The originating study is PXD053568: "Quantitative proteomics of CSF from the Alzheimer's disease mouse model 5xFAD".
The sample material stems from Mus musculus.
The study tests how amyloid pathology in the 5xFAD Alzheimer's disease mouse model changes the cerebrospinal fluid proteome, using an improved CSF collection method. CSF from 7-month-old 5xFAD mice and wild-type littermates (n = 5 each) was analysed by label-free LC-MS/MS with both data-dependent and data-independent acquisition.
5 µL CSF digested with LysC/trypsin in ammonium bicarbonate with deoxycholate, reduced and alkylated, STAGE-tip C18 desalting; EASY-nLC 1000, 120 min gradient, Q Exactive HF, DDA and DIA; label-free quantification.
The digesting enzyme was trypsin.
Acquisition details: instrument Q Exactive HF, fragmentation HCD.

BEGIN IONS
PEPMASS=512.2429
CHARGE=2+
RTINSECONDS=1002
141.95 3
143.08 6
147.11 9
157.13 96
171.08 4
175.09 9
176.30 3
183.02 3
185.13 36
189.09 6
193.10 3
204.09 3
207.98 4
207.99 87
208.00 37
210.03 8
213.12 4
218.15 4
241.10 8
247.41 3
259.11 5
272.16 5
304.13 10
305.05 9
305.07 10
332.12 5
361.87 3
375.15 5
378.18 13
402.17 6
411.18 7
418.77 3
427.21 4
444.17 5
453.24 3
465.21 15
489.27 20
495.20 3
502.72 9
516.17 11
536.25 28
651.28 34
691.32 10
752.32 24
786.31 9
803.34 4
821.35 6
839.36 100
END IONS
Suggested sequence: ALSTDASC[Carbamidomethyl]AK
Chance of being right: 99%
Molecular formula: C40H70N12O17S | Precursor mass error: +1.0 ppm | Share of listed intensity explained: 56% | Protein's organism: Mus musculus | Measured neutral mass: 1022.471 Da | Stretches of unproven order: A1-L2
Marked peaks: 839.36 [y8] | 157.13 [a2] | 185.13 [b2] | 651.28 [y6] | 536.25 [y5] | 752.32 [y7] | 465.21 [y4] | 378.18 [y3] | 147.11 [y1] | 411.18 [y8-H2O++] | 821.35 [y8-H2O] | 189.09 [int ST] | 375.15 [int STDA] | 272.16 [b3] | 218.15 [y2] | 171.08 [int ST-H2O]